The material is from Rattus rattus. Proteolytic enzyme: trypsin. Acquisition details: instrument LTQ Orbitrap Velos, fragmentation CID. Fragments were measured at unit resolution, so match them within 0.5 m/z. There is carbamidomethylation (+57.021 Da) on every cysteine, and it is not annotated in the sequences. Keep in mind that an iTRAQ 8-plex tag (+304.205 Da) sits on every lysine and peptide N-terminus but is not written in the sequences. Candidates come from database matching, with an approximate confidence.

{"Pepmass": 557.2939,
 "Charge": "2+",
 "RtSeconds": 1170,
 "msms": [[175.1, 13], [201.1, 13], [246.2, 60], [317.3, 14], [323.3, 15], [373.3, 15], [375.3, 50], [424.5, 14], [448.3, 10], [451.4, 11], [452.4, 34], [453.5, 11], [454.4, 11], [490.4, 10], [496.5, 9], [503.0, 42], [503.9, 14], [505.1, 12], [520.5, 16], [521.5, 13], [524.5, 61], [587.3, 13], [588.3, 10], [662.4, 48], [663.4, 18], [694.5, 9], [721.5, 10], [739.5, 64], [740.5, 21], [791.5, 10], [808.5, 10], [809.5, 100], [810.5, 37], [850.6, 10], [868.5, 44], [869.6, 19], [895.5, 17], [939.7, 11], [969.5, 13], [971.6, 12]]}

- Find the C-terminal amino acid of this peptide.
  Arginine, written R.

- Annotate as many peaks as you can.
  b4 (739.5); y2 (246.2); y3 (375.3); y6 (662.4); b5 (868.5); b1 (452.4); b4 isotope (740.5); b5 isotope (869.6); y6 isotope (663.4); a1 (424.5); y1 (175.1); b6 (939.7); b1 isotope (453.5); y4 (490.4); b4-H2O (721.5)

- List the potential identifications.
  FTADEAR
Confidence: near certain, 98%